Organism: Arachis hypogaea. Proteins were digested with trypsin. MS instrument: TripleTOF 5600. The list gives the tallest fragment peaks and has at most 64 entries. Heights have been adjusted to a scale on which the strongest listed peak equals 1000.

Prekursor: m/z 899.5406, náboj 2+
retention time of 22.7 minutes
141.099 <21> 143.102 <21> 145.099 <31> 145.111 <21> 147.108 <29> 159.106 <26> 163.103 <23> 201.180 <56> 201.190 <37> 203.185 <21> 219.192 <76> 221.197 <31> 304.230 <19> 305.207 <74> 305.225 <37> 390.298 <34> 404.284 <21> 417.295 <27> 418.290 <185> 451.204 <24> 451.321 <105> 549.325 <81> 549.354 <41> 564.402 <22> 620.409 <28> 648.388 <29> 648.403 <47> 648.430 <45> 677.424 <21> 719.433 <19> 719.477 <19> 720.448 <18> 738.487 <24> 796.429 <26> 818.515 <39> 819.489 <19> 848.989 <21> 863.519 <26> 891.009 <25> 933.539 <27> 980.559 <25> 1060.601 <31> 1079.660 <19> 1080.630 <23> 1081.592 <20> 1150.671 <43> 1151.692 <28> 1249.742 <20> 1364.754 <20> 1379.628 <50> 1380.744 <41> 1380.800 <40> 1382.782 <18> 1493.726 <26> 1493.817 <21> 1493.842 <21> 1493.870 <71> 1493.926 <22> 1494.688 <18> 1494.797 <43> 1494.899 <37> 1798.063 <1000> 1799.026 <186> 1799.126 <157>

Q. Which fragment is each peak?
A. [(451.321, "y1"), (564.402, "y2"), (980.559, "y6"), (1150.671, "y8"), (1249.742, "y9"), (1380.800, "y10"), (418.290, "b1"), (648.403, "b3"), (719.433, "b4"), (818.515, "b5"), (1060.601, "b7"), (720.448, "y4-H2O"), (390.298, "a1"), (620.409, "a3"), (891.009, "precursor-NH3++"), (1798.063, "precursor")]

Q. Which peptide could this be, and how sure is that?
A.
#1 [iTRAQ8plex]-IMVAVNQSSLK[iTRAQ8plex] | 0.99

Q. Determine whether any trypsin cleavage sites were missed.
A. Zero missed sites.

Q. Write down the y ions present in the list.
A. y1, y2, y6, y8, y9 and y10.

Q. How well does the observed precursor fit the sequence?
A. The error is +1.3 ppm relative to the theoretical m/z of 899.5395.